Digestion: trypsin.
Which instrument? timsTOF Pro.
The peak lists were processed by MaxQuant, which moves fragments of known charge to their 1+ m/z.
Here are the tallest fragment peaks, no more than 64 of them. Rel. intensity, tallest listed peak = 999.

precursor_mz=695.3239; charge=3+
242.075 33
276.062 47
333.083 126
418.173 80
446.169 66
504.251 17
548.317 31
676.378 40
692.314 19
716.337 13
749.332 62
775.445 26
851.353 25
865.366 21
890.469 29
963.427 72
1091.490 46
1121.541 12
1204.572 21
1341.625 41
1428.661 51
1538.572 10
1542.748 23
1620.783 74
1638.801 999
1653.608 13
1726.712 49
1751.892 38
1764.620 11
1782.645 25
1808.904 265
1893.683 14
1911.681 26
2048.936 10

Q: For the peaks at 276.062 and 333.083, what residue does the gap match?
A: Gap 57.021: glycine (G), residue mass 57.021.

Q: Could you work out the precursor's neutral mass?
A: That works out to 2082.950 Da: (m/z − 1.00728) × 3.

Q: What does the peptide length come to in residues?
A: 19 residues.

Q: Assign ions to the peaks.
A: 504.251 = y4, 692.314 = y6, 749.332 = y7, 963.427 = y9, 1091.490 = y10, 1204.572 = y11, 1341.625 = y12, 1428.661 = y13, 1638.801 = y15, 1751.892 = y16, 1808.904 = y17, 276.062 = b2, 333.083 = b3, 446.169 = b4, 1121.541 = b10, 1620.783 = y15-H2O, 716.337 = b14-H2O++, 418.173 = a4, 548.317 = internal PLSHL, 676.378 = internal PLSHLQ

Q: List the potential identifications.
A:
#1 DC(cam)GIPLSHLQVDGGMTNNR (99%)

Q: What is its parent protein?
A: Glycerol kinase 2 (Gk2, Q9WU65), residues 414 to 432.

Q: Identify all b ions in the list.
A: b2, b3, b4 and b10.